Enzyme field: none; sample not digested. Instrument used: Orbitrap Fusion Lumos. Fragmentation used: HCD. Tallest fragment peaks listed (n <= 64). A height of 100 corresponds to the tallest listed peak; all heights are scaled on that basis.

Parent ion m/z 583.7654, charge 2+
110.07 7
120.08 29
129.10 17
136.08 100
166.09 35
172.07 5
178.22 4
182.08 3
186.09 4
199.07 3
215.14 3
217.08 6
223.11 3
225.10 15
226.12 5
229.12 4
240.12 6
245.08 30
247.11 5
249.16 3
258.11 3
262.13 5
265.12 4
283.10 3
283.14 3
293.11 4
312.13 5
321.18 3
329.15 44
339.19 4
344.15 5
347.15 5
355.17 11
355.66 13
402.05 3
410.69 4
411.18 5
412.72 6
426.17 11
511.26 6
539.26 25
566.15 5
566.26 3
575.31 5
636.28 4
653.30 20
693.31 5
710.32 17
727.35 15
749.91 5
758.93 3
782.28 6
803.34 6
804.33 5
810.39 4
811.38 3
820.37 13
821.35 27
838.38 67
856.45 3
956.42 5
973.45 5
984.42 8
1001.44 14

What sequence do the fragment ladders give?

Precursor m/z 583.7654, charge 2+, neutral mass 1165.516 Da.

Series: b; read from: N-terminus; start: a proton (1.007):
b2 225.10: +224.09 = perhaps H + S (order unknown)
b3 312.13: +87.03 = S
b4 426.17: +114.04 = N
b5 539.26: +113.09 = L/I
b6 653.30: +114.04 = N
b7 710.32: +57.02 = G
b8 838.38: +128.06 = Q
b9 1001.44: +163.06 = Y
Gap between the last b ion and the whole peptide (MH+, less water): 147.07 = F

From these steps alone: {224.09}SNLNGQYF. L is written for L/I.

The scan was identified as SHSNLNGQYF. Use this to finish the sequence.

224.09: SH, 224.091 by calculation
Calculated mass 1165.515 Da; observed 1165.516 Da.

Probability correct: 99%
Interpreted peaks:
Imm-H	110.07
Imm-F	120.08
Imm-Y	136.08
y1	166.09
int. NG	172.07
int. GQ	186.09
b2	225.10
b3	312.13
y2	329.15
b7-NH3 2+	347.15
b7 2+	355.66
b8-H2O 2+	410.69
b8-NH3 2+	411.18
b4	426.17
a5	511.26
b5	539.26
b6-NH3	636.28
b6	653.30
b7	710.32
a8	810.39
b8-H2O	820.37
b8-NH3	821.35
b8	838.38
a9	973.45
b9-NH3	984.42
b9	1001.44